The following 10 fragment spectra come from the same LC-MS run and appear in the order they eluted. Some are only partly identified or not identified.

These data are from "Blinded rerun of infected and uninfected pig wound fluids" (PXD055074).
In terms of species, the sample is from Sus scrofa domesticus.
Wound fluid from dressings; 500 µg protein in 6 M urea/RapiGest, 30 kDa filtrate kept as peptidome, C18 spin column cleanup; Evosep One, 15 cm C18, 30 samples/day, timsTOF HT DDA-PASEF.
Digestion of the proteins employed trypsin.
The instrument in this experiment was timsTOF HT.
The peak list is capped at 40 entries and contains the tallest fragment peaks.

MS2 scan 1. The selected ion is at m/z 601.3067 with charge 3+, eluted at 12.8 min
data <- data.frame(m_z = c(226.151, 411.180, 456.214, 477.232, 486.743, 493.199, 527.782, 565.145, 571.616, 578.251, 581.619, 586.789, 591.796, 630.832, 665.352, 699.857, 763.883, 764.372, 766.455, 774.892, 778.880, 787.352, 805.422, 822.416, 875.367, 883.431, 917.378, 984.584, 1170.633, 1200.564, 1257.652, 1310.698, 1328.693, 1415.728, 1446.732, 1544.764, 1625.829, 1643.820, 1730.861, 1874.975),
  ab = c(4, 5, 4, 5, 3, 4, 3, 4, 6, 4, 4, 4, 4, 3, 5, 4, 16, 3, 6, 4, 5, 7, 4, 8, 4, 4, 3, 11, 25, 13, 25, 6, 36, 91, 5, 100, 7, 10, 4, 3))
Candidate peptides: {"ASVESASGEAFHVGKTPK": 0.90}
Peak annotations: 456.214 -> b5-H2O | 578.251 -> b12-H2O++ | 699.857 -> y14-NH3++ | 763.883 -> y15-H2O++ | 764.372 -> y15-NH3++ | 766.455 -> y7 | 822.416 -> y16++ | 1170.633 -> y11 | 1257.652 -> y12 | 1328.693 -> y13 | 1415.728 -> y14 | 1544.764 -> y15 | 1625.829 -> y16-H2O | 1643.820 -> y16 | 1730.861 -> y17

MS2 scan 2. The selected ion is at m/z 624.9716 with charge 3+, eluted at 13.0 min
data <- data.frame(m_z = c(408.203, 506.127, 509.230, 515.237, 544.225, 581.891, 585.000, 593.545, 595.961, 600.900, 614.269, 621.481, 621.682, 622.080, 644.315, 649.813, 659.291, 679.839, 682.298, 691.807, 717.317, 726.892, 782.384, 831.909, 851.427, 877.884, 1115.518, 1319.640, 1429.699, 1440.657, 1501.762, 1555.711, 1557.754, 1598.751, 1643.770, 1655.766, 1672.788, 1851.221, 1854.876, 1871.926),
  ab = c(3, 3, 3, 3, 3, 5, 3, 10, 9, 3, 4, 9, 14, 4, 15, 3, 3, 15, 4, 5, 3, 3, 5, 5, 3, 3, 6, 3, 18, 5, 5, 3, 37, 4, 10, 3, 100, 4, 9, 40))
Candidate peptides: {"SLDGAAAVDSADRSPRPTS": 0.60}
Peak annotations: 515.237 -> b6 | 595.961 -> y18+++ | 644.315 -> y12++ | 679.839 -> y13++ | 1429.699 -> y14 | 1557.754 -> y16 | 1655.766 -> y17-NH3 | 1672.788 -> y17

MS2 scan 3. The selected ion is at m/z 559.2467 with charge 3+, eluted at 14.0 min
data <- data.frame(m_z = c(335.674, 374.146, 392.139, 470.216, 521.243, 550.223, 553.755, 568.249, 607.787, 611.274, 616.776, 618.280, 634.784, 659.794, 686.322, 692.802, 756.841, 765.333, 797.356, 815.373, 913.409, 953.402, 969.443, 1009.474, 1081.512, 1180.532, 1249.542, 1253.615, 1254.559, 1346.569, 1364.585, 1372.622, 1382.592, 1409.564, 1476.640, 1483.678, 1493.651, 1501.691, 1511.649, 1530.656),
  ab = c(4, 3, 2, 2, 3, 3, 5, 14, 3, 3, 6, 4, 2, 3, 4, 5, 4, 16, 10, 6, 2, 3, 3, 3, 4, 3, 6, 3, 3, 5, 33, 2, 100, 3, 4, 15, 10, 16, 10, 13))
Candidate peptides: {"EFDGKTHPGGPGSDFAG": 0.75}
Peak annotations: 392.139 -> b3 | 553.755 -> b11-NH3++ | 765.333 -> b15++ | 797.356 -> b7-H2O | 815.373 -> b7 | 969.443 -> b9 | 1180.532 -> b12 | 1249.542 -> b13-H2O | 1364.585 -> b14-H2O | 1382.592 -> b14 | 1511.649 -> b15-H2O

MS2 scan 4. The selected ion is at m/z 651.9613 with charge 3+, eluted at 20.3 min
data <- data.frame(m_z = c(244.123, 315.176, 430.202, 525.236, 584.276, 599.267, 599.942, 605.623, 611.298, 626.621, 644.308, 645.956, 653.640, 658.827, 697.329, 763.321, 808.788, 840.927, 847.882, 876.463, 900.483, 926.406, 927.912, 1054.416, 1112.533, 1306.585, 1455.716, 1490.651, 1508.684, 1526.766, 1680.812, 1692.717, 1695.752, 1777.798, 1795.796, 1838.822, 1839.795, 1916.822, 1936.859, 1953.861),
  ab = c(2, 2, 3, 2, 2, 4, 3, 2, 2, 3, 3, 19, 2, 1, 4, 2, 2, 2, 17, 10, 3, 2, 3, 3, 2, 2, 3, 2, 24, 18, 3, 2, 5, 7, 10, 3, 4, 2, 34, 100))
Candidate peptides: {"TGTWDSGHPDPGSAGTWKP": 0.90}
Peak annotations: 645.956 -> precursor-H2O+++ | 697.329 -> y14++ | 847.882 -> y16++ | 1054.416 -> b10 | 1112.533 -> y11 | 1490.651 -> y15-H2O | 1508.684 -> y15 | 1692.717 -> b17-H2O | 1777.798 -> y17-H2O | 1795.796 -> y17 | 1838.822 -> b18

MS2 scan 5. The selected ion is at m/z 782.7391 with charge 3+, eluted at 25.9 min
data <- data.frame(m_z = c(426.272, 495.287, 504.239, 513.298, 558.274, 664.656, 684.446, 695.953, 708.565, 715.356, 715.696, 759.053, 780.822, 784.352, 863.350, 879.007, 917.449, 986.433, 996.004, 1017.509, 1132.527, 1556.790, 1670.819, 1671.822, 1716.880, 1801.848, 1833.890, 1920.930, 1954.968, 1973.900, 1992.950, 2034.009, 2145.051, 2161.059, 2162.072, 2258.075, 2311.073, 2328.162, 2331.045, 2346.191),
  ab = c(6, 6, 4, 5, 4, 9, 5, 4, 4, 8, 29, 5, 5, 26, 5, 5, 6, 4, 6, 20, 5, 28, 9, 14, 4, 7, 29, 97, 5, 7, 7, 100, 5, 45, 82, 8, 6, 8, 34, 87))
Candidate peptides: {"AIQISYNPEDLSKPDRIQSAT": 0.90}
Peak annotations: 426.272 -> b4 | 495.287 -> b5-H2O | 513.298 -> b5 | 759.053 -> y20+++ | 917.449 -> y16++ | 1017.509 -> y18++ | 1556.790 -> b14 | 1670.819 -> y15 | 1671.822 -> b15 | 1833.890 -> y16 | 1920.930 -> y17 | 2034.009 -> y18 | 2145.051 -> y19-NH3 | 2162.072 -> y19 | 2346.191 -> precursor

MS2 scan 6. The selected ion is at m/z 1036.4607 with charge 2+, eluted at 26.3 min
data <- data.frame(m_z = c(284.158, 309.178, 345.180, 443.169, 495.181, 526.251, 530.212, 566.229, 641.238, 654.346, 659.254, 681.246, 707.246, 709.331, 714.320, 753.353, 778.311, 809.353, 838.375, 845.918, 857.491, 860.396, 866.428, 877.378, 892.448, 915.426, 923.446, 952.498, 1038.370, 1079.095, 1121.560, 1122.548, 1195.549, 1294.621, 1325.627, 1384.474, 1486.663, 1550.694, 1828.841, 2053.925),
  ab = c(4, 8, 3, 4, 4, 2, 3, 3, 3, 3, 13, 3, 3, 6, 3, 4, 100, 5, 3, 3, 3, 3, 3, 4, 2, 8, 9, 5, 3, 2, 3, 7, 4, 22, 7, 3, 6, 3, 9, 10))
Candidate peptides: {"EEIPPADLSDQVPDTESET": 0.60}
Peak annotations: 530.212 -> int(PDTES) | 566.229 -> y5 | 659.254 -> int(PDTESE) | 778.311 -> y7 | 877.378 -> y8 | 1195.549 -> b11 | 1294.621 -> b12

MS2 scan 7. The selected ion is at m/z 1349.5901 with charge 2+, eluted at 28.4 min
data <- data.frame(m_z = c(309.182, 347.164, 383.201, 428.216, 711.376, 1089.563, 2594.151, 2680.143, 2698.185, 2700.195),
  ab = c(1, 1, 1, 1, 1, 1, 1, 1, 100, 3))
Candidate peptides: {"SASGESGEMM[+15.9949]EGVDQVTLYSYKVQS": 0.30, "SASGESGEM[+15.9949]MEGVDQVTLYSYKVQS": 0.30}
Same sequence; the site is what is uncertain.
Peak annotations under the best match: 711.376 -> y6 | 2594.151 -> y24-NH3 | 2698.185 -> precursor

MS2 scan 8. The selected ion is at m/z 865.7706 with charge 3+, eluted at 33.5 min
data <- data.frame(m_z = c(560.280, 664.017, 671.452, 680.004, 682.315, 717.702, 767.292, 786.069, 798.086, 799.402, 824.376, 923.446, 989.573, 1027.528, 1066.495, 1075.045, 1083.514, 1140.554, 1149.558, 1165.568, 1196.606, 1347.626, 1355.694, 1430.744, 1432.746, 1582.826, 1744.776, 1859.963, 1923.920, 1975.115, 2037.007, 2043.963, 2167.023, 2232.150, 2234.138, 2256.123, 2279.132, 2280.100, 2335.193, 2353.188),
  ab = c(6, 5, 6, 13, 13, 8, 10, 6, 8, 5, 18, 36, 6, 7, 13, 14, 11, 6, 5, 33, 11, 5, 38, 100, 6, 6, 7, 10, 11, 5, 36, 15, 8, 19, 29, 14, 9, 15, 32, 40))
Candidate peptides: {"GGGKQDKQHRPGQQM[+15.9949]TLEIQGER isolated at M+1": 0.20, "GGGKQDKQHRP[+15.9949]GQQMTLEIQGER isolated at M+1": 0.05}
Same sequence; the site is what is uncertain.
Peak annotations under the best match: 799.402 -> b8 | 923.446 -> b17-H2O++ | 1075.045 -> y18-H2O++ | 1923.920 -> y16 | 2234.138 -> b20

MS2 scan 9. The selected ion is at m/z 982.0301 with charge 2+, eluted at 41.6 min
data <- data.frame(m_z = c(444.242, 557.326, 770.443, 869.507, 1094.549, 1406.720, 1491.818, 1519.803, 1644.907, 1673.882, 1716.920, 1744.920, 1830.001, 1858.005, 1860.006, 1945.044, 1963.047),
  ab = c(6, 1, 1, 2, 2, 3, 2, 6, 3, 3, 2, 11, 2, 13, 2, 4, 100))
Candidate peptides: {"VADALTKAVGHLDDLPGALS": 0.90}
Peak annotations: 444.242 -> y5 | 557.326 -> y6 | 770.443 -> b8 | 869.507 -> b9 | 1094.549 -> y11 | 1406.720 -> b14 | 1491.818 -> a15 | 1519.803 -> b15 | 1673.882 -> b17 | 1716.920 -> a18 | 1744.920 -> b18 | 1830.001 -> a19 | 1858.005 -> b19 | 1963.047 -> precursor

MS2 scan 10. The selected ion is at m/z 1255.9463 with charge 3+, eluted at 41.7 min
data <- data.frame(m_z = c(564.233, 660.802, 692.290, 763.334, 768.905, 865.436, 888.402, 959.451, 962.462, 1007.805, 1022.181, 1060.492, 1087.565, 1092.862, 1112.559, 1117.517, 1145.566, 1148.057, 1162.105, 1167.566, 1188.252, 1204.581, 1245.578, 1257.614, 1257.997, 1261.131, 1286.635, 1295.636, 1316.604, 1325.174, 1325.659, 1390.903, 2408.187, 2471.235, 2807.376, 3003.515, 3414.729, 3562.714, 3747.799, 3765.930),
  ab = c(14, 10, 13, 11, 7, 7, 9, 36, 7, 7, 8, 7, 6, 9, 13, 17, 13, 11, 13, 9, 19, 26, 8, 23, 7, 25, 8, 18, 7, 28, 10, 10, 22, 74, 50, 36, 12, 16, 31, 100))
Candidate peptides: {"EEIPPADLSDQVPDTESETKILLQGTPVAQMVEDA": 0.90}
Peak annotations: 564.233 -> y5 | 692.290 -> y6 | 763.334 -> y7 | 865.436 -> b8 | 959.451 -> y9 | 1060.492 -> y10 | 1117.517 -> y11 | 1148.057 -> b21++ | 1204.581 -> b22++ | 1245.578 -> y12 | 1261.131 -> b23++ | 1325.174 -> b24++ | 2408.187 -> b22 | 2807.376 -> b26 | 3003.515 -> b28 | 3414.729 -> b32-H2O